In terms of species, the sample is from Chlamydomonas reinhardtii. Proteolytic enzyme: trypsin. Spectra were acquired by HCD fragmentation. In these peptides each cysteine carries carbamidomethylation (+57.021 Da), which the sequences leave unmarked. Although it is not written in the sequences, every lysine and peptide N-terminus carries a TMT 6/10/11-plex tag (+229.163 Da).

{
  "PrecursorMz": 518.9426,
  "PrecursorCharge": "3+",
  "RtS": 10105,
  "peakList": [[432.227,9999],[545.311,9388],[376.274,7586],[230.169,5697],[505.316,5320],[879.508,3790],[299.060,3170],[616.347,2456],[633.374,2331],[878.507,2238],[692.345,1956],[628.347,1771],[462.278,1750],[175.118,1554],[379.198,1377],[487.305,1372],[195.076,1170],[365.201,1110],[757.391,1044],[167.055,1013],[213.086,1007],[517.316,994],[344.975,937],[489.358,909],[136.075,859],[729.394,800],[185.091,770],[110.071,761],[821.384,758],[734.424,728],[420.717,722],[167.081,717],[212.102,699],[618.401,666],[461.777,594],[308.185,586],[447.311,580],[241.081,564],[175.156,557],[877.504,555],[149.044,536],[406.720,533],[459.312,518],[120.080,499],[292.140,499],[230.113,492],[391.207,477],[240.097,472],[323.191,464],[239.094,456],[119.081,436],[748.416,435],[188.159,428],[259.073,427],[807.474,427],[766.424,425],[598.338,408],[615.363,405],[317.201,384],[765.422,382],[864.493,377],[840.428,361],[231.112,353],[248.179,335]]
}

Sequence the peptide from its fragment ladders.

Precursor m/z 518.9426 at 3+ works out to 1553.806 Da neutral mass.

y ladder from the C-terminus, baseline water + proton = 19.018:
y1 376.274: +357.256 = K(+229.16)
y2 505.316: +129.042 = E
y3 633.374: +128.058 = Q
y4 734.424: +101.050 = T
What remains between the final y ion and the whole peptide (MH+)? 820.39 = residues not identified by this step

The b-ion series, read from the N-terminus, with a start of 1.007 (one proton):
b1 317.201: +316.194 = S with the terminal +229.16
b2 432.227: +115.026 = D
b3 545.311: +113.084 = L/I
b4 692.345: +147.034 = M(+15.99)
b5 821.384: +129.039 = E

The peptide in the match is SDLM[+15.9949]ETQEK, at 1553.801 Da by calculation. Caveat: nothing in these steps tells L from I.

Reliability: very strong, 99%
Peak identities: {"b2": 432.227, "b3": 545.311, "y1": 376.274, "cleaved tag": 230.169, "y2": 505.316, "y3-NH3": 616.347, "y3": 633.374, "b4": 692.345, "b4-CH4SO": 628.347, "y2-H2O": 487.305, "b5-CH4SO": 757.391, "a3": 517.316, "b5": 821.384, "y4": 734.424, "int TQ-H2O": 212.102, "y3-H2O²⁺": 308.185, "int TQ": 230.113, "y3-H2O": 615.363, "b1": 317.201}